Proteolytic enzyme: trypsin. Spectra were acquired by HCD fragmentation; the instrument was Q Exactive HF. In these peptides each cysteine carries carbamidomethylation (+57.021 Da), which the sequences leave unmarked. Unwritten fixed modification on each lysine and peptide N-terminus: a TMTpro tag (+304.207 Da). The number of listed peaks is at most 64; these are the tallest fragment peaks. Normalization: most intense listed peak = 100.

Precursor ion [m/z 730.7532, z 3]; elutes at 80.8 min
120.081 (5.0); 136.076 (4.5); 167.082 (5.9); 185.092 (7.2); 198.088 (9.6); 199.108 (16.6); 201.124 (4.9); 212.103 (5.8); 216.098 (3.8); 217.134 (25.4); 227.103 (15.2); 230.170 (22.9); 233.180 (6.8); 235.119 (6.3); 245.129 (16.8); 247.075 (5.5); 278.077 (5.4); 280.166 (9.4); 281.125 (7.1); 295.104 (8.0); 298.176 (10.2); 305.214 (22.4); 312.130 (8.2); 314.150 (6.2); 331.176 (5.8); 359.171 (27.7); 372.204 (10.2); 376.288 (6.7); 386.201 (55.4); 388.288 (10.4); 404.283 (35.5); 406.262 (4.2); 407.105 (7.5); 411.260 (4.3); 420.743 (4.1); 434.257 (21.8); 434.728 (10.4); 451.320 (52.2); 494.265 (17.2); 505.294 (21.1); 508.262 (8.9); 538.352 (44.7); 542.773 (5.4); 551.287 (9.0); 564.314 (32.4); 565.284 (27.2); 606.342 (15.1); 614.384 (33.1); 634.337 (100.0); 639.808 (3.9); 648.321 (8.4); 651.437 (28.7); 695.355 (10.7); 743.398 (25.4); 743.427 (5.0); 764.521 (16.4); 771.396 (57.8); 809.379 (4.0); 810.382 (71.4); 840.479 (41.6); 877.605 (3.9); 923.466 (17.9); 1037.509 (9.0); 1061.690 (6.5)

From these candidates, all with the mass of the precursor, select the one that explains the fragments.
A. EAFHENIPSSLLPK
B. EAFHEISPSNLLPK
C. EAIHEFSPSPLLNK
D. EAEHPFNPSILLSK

Option D, EAEHPFNPSILLSK. Ion types: b and y; matched: 3 for A, 3 for B, 3 for C and 14 for D.

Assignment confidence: 99%
Peaks accounted for: b3 634.337, b4 771.396, b4^2 386.201, y1 451.320, y2 538.352, y3 651.437, internal PFN 359.171, b7^2 565.284, internal PF-28 217.134, a4 743.398, tag ion 305.214, b1 434.257, b2 505.294, internal PF 245.129, y4 764.521, a3 606.342, b5^2 434.728, internal PSI 298.176, internal PSI-18 280.166, b6^2 508.262, b9-18^2 648.321, internal PS 185.092, y7 1061.690, internal HP 235.119, internal PS-18 167.082, internal NP 212.103, F immonium 120.081, internal SI 201.124, internal PSIL 411.260, a1 406.262, y5 877.605